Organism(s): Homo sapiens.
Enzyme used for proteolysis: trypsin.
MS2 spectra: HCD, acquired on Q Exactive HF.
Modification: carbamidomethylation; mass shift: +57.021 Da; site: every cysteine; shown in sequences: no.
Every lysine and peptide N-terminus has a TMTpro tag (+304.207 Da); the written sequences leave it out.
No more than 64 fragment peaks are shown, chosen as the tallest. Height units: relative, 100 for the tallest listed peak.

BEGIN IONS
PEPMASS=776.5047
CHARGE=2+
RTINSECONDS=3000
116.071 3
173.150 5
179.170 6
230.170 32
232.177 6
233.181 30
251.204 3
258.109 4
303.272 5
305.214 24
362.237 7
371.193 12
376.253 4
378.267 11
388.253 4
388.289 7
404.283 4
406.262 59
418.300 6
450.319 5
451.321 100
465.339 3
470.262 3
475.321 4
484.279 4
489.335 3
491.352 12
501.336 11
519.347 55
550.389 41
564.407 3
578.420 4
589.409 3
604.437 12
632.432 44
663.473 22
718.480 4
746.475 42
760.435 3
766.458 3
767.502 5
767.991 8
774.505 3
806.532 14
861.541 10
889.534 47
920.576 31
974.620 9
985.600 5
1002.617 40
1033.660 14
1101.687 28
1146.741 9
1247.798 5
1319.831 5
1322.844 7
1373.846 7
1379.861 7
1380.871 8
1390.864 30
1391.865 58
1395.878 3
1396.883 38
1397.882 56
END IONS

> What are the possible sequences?
* TLINE[+14.0157]LVK, probability 90%

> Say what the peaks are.
m/z 258.109: internal-NE[+14.0157]
m/z 305.214: whole tag
m/z 371.193: internal-INE[+14.0157]
m/z 378.267: a1
m/z 406.262: b1
m/z 451.321: y1
m/z 470.262: internal-NE[+14.0157]LV
m/z 484.279: internal-LINE[+14.0157]
m/z 491.352: a2
m/z 501.336: b2-H2O
m/z 519.347: b2
m/z 550.389: y2
m/z 604.437: a3
m/z 632.432: b3
m/z 663.473: y3
m/z 718.480: a4
m/z 746.475: b4
m/z 767.502: p-H2O++
m/z 767.991: p-NH3++
m/z 806.532: y4
m/z 861.541: a5
m/z 889.534: b5
m/z 920.576: y5
m/z 974.620: a6
m/z 985.600: b6-NH3
m/z 1002.617: b6
m/z 1033.660: y6
m/z 1101.687: b7
m/z 1146.741: y7

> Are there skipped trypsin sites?
No.

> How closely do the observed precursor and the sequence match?
Error +3.6 ppm vs. calculated m/z 776.5019.

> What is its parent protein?
Cytoplasmic dynein 1 heavy chain 1 (DYNC1H1, Q14204), residues 4450 to 4457.